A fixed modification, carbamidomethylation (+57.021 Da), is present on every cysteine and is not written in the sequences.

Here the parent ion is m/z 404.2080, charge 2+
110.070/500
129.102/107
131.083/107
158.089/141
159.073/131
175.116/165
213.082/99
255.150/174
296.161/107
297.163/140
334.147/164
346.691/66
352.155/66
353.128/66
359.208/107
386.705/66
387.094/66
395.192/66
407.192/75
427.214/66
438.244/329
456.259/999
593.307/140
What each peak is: [(456.259, "y4"), (110.070, "imm H"), (438.244, "y4-H2O"), (175.116, "y1"), (334.147, "b3-H2O"), (158.089, "y1-NH3"), (297.163, "y5^2"), (593.307, "y5"), (359.208, "y3"), (346.691, "y6^2"), (352.155, "b3"), (395.192, "p-H2O^2")]
Call: DVHPSPR 99%
PTMs: none; Monoisotopic mass: 806.4035 Da; Bond coverage: 5 of 6; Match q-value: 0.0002; Neutral mass: 806.401 Da; Residues the ladder does not order: S5-P6

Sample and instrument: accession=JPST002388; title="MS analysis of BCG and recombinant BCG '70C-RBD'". The sample: organism: Mycobacterium bovis BCG; medium: Sauton medium; extract: SDS-PAGE gel band, in-gel trypsin digest. The protein sample was treated with trypsin for digestion. Data acquired on TripleTOF 5600.